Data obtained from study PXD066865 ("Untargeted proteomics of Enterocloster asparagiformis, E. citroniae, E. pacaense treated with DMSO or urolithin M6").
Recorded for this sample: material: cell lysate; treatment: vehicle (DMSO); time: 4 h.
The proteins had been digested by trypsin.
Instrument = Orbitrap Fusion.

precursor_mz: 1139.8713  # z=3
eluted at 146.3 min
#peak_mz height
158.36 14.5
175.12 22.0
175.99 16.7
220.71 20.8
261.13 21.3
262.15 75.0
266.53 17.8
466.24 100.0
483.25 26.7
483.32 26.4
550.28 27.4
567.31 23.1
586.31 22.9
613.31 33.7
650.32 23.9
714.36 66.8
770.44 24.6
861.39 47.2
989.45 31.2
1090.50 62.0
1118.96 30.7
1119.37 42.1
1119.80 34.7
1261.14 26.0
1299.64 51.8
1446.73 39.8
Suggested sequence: AALTADKVAEEAEFFSFGTNDLTQM[Oxidation]TFGFSR, probability 90%
PTMs: oxidation on M25; Molecular formula: C152H225N37O51S; Theoretical neutral mass: 3416.5871 Da; Precursor error: +1.5 ppm; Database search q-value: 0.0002; Protein match: Pyruvate, phosphate dikinase (ppdK, A0ABV1DDD0); Organism: Enterocloster hominis; Precursor neutral mass: 3416.592 Da; Order taken from the database: A1-V8, A9-E11, A12-E13, F14-L22, G28-F29
Annotation: 175.12 y1, 262.15 y2, 466.24 y4, 550.28 b11^2, 613.31 y5, 650.32 b13^2, 714.36 y6, 770.44 b8, 861.39 y7, 989.45 y8, 1090.50 y9, 1299.64 b13